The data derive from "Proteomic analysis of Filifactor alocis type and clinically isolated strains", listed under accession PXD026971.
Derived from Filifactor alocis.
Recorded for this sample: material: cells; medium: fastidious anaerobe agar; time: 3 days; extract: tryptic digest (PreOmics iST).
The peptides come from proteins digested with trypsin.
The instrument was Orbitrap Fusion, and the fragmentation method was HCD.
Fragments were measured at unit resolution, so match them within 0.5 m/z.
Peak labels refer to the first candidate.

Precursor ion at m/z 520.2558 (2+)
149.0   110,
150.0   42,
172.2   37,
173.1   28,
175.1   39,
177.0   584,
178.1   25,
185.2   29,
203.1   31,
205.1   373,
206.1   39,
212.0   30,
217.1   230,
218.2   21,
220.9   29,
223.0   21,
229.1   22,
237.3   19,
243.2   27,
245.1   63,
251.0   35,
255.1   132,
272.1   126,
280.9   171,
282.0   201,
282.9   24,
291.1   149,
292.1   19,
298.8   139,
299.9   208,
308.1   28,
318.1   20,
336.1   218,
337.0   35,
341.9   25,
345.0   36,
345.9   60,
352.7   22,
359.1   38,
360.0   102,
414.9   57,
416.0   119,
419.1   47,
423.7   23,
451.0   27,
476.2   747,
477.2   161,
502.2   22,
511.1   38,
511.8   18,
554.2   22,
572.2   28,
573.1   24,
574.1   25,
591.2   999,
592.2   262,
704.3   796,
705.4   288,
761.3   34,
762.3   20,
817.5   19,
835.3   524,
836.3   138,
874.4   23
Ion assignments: y1 +R 175.1, y2 +P 272.1, y3 +F 419.1, y4 +G 476.2, y5 +D 591.2, y6 +L 704.3, y6++ 352.7, y7 +M 835.3, b2 +GF 205.1, b3 +M 336.1, y2-NH3 255.1, y5-NH3 574.1, b3-H2O 318.1, a2 177.0, a3 308.1, y4 M+1 477.2, y5 M+1 592.2, y6 M+1 705.4, y7 M+1 836.3
Candidates:
1) GFMLDGFPR (secure, 99%)
Modified residues: none
Mass error: +1.3 ppm
Explained intensity: 69%
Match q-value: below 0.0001
Protein match: Adenylate kinase (adk, D6GQ51)
Location: 80-88
Neutral mass: 1038.497 Da